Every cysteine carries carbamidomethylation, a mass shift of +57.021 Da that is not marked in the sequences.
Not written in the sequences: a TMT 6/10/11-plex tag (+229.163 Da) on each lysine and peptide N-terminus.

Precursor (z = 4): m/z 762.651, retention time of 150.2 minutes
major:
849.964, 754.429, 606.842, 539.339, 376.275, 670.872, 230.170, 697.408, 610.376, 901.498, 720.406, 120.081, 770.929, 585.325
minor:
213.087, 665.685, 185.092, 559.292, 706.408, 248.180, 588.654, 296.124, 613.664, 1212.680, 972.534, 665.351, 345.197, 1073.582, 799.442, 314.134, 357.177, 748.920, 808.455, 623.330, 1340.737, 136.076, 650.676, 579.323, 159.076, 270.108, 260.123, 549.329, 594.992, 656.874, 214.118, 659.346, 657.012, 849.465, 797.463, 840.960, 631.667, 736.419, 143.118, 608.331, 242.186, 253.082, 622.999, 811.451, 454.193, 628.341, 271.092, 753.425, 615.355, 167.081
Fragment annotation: 120.081 (immonium F), 136.076 (immonium Y), 159.076 (int. TG), 230.170 (cleaved tag), 345.197 (b1), 357.177 (int. LDQ), 376.275 (y1), 539.339 (y2), 549.329 (b8(2+)), 559.292 (b3), 606.842 (b9(2+)), 610.376 (y3), 670.872 (b10(2+)), 697.408 (y4), 720.406 (b11(2+)), 736.419 (y5-H2O), 754.429 (y5), 770.929 (b12(2+)), 799.442 (b13(2+)), 811.451 (b5-NH3), 901.498 (y6), 972.534 (y7), 1073.582 (y8), 1212.680 (b9), 1340.737 (b10)
Best hit: DVDRIVGLDQVTGM[+15.9949]TETAFGSAYK, high
Source protein: Myosin-10 (MYH10, P35580); Position in protein: 621-644; Taxon: Homo sapiens; Observed mass: 3046.575 Da

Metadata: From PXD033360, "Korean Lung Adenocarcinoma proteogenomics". This sample is of Homo sapiens origin. Sample details: material: lung tissue; clinical group: never-smoker lung adenocarcinoma without EGFR or ALK alteration; extract: tryptic peptides, high-pH reversed-phase fraction, global proteome; fraction: 21. Digested with trypsin. The fragmentation method was HCD, and the measurements were made on Q Exactive.